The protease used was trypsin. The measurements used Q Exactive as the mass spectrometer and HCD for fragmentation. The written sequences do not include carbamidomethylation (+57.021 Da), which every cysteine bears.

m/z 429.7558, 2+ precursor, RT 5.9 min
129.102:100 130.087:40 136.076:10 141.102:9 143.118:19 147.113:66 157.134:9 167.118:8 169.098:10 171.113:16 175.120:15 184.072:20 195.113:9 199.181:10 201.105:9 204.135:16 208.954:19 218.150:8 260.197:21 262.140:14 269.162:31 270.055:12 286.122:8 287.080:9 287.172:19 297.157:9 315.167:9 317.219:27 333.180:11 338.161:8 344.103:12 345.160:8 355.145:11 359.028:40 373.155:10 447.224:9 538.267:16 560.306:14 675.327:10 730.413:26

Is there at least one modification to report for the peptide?
No modification to report.

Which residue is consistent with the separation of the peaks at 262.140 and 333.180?
Subtraction gives 71.040, which matches the residue mass of alanine (A) (71.037).

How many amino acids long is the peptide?
It has 8 residues.

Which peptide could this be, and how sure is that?
KGILNADK, 99%

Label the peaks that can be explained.
129.102: y1-H2O, 147.113: y1, 130.087: y1-NH3, 730.413: y7, 560.306: y5, 262.140: y2, 333.180: y3, 169.098: b2-NH3, 315.167: y3-H2O, 447.224: y4